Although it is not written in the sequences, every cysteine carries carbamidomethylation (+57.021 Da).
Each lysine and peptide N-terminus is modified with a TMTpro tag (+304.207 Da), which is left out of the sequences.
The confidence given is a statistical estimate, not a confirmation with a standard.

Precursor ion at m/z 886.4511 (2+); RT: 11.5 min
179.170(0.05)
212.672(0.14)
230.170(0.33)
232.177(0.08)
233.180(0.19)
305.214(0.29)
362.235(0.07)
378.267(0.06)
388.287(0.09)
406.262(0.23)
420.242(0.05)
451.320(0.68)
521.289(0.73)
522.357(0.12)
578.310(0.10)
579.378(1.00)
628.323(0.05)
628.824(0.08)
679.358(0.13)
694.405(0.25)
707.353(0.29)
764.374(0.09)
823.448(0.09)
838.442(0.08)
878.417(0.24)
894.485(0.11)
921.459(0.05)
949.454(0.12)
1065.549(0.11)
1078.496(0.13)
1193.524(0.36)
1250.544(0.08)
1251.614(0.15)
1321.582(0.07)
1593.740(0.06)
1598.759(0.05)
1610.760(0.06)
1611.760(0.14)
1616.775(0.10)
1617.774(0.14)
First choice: TDGEGNAEDGAK
Posterior probability: 99%
Runners-up: none
Formula: C60[13C]14H120N16[15N]4O29
Precursor mass error: -0.3 ppm
Share of listed intensity explained: 76%
Organism: Rattus norvegicus
Explained peaks:
* 451.320 = y(1) +K
* 522.357 = y(2) +A
* 579.378 = y(3) +G
* 694.405 = y(4) +D
* 823.448 = y(5) +E
* 894.485 = y(6) +A
* 1065.549 = y(8) +GN
* 1251.614 = y(10) +GE
* 406.262 = b(1) +T
* 521.289 = b(2) +D
* 578.310 = b(3) +G
* 707.353 = b(4) +E
* 764.374 = b(5) +G
* 878.417 = b(6) +N
* 949.454 = b(7) +A
* 1078.496 = b(8) +E
* 1193.524 = b(9) +D
* 1250.544 = b(10) +G
* 1321.582 = b(11) +A
* 378.267 = a(1)
* 679.358 = a(4)
* 921.459 = a(7)
* 305.214 = tag ion

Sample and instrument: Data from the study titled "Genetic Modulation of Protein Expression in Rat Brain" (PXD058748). The sample analysed here came from Rattus norvegicus. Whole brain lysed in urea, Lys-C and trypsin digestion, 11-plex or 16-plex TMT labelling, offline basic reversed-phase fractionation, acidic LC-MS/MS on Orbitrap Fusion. The sample: material: whole brain. The peptides result from digestion with trypsin. For these measurements the instrument was Orbitrap Fusion and fragmentation was done by HCD.